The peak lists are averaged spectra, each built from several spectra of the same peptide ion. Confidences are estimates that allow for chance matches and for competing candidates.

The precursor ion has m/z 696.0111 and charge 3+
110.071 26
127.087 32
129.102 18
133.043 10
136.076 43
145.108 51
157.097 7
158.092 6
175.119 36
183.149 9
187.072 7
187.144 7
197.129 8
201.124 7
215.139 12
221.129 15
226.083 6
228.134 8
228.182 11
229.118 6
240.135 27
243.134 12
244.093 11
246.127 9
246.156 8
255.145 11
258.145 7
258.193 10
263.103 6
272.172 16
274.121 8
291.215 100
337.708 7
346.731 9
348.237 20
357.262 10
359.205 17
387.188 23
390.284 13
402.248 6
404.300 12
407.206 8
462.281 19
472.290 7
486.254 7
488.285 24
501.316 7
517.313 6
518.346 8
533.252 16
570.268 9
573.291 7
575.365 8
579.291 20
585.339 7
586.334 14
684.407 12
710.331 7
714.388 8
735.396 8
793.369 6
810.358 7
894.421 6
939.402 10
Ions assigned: {"y1 +K[iTRAQ4plex]": 291.215, "y2 +G": 348.237, "y3 +N": 462.281, "y4 +I": 575.365, "y5 +C[Carbamidomethyl]": 735.396, "b1 +[iTRAQ4plex]-I": 258.193, "b3 +C[Carbamidomethyl]D": 533.252, "b5 +YN": 810.358, "b6 +E": 939.402, "imm. C(cam)": 133.043, "imm. Y": 136.076, "intact tag": 145.108}
Proposed sequence: [iTRAQ4plex]-IC[Carbamidomethyl]DYNELGEIC[Carbamidomethyl]INGK[iTRAQ4plex]
Match probability: 99%
Modified residues: an iTRAQ 4-plex tag on the N-terminus, carbamidomethylation on C2, carbamidomethylation on C11 and an iTRAQ 4-plex tag on K15
Elemental formula: C83[13C]6H144N22[15N]2O29S2
Share of listed intensity explained: 34%
Stretches of unproven order: C2-D3, Y4-N5, L7-I10

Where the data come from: The sample under study is from Plasmodium falciparum. Frag. method: HCD.